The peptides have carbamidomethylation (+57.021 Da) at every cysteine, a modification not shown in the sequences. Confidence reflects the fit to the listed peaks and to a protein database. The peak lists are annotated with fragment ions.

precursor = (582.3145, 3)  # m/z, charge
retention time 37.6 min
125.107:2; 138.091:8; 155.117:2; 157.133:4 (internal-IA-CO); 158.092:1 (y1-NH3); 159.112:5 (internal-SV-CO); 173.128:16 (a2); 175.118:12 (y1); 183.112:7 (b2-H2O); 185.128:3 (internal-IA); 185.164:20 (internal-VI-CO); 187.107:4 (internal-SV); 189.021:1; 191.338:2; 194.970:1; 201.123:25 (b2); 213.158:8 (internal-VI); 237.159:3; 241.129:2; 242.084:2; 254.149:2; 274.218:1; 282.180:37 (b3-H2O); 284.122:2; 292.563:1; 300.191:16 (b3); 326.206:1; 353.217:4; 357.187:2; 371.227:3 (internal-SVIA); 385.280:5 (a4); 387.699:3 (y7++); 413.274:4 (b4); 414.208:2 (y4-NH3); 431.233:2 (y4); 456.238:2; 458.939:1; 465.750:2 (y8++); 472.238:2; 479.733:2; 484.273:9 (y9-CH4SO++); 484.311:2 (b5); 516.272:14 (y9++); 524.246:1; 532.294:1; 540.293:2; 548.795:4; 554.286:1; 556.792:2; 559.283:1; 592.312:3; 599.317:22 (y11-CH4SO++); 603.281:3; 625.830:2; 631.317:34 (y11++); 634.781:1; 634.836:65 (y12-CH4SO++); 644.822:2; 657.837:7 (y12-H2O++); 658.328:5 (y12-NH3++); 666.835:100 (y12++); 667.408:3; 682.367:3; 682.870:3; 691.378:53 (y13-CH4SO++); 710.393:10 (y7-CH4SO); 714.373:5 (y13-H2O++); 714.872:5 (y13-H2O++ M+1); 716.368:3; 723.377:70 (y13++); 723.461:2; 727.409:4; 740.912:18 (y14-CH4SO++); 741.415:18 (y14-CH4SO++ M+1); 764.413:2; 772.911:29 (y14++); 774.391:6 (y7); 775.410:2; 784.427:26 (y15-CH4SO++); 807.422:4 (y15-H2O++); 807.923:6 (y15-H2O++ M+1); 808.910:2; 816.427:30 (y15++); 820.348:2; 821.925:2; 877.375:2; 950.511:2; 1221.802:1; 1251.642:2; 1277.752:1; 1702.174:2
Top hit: LSVIATETRPVM(ox)QGAR
Confidence in the match: 99%
Modified residues: oxidation on M12
Theoretical neutral mass: 1743.9302 Da
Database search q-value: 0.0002
From protein: Putative methylthioribose-1-phosphate isomerase (mtnA, A0A060HVE8)
Location: 191-206
Observed mass: 1743.922 Da

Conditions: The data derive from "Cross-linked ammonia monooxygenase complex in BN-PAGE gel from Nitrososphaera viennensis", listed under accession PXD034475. Material from Nitrososphaera viennensis EN76 was analysed. Sample details: strain: EN76; material: membrane protein complex (ammonia monooxygenase band); treatment: DSSO cross-linking; medium: freshwater medium with ammonium chloride and pyruvate, continuous culture; extract: DDM membrane extract, BN-PAGE band 7. Protease used: trypsin. Instrument: Q Exactive HF; fragmentation: HCD.